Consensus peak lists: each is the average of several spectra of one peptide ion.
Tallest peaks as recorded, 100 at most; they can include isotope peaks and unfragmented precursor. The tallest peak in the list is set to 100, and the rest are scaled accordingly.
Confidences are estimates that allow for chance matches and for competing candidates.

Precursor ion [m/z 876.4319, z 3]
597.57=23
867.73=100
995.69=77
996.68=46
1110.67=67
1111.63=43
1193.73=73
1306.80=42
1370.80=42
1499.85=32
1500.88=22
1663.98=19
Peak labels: 995.69 y8, 1110.67 y9 +D, 1370.80 y11 +LM(ox), 1499.85 y12 +E, 867.73 y14^2 or b15^2, 996.68 y8 13C, 1111.63 y9 13C, 1500.88 y12 13C
Ranked matches: {"AAFNDVYIAYELM(ox)DTDLHQIIR": "60%"}

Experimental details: The sample material stems from Zea mays. Acquired with HCD fragmentation. Fragments were measured at unit resolution, so match them within 0.5 m/z.